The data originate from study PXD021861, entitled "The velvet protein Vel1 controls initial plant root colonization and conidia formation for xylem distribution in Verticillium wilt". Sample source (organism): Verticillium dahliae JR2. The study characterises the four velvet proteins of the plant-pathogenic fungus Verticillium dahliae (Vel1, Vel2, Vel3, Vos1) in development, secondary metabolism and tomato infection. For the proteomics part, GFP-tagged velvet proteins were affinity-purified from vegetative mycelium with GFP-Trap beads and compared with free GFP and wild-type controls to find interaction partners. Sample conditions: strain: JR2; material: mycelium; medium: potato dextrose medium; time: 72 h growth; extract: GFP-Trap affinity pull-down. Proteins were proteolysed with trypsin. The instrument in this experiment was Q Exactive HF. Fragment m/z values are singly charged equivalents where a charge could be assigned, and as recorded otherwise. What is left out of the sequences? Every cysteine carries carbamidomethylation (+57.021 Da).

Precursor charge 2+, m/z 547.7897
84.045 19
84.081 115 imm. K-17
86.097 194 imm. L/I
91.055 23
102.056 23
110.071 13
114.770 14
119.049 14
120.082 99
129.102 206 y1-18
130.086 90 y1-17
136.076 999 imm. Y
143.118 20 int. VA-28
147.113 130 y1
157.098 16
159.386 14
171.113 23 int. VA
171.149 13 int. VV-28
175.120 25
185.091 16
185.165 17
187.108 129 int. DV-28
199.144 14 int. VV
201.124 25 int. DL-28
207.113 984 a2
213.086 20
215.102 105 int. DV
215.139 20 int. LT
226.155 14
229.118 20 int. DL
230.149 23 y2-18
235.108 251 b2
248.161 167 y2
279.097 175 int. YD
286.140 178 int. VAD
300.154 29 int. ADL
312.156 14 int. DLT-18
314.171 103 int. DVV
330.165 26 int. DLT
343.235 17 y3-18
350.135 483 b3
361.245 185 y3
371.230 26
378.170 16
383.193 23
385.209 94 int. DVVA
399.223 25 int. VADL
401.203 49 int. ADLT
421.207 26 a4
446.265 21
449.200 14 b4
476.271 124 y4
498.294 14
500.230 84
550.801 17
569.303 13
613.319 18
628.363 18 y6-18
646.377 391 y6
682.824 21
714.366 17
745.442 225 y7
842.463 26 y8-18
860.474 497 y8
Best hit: AYDVVADLTK (0.99)
Elemental formula: C49H79N11O17
Precursor mass error: -0.6 ppm
Share of listed intensity explained: 91%
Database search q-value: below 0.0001
Protein's organism: Verticillium dahliae
Neutral mass: 1093.565 Da
Order not shown by the fragments: A1-Y2, V5-A6